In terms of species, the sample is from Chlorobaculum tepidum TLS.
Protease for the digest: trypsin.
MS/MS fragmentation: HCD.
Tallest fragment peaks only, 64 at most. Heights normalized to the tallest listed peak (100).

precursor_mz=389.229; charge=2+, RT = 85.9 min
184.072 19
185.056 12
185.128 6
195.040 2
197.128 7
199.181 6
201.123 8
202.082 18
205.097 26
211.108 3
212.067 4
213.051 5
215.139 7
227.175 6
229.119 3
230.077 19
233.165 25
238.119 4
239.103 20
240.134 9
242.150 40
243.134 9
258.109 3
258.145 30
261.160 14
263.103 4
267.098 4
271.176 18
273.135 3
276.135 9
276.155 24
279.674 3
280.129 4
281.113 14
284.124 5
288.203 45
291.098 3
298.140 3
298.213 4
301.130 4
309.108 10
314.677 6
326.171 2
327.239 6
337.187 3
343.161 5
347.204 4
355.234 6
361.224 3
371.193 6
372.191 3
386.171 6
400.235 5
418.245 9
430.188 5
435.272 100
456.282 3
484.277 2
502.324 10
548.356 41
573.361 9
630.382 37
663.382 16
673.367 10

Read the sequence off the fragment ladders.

Precursor neutral mass is 776.443 Da (m/z 389.229, charge state 2+).

y series, read from the C-terminus, starting from water plus a proton (19.018):
y2 276.155: +257.137 = a gap (could be E + K, or R + T, in either order)
y4 502.324: +226.169 = a mass that would fit L/I + L/I
y5 573.361: +71.037 = A
y6 630.382: +57.021 = G
End of the y ladder to MH+: 147.07 = F

The b series goes from the N-terminus, and its starting value is a proton (1.007):
b2 205.097: +204.090 = a gap (could be F + G, in either order)
b3 276.135: +71.038 = A

The steps fix FGA{226.169}{257.137}, where a mass stands for residues that they leave open.

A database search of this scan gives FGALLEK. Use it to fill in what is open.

- LL: calculated 226.168, observed 226.169
- EK: calculated 257.138, observed 257.137
Calculated mass 776.443 Da; observed 776.443 Da.

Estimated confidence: high
What each peak is: 205.097 is b2+, 258.145 is y2-H2O+, 276.135 is b3+, 276.155 is y2+, 502.324 is y4+, 573.361 is y5+, 630.382 is y6+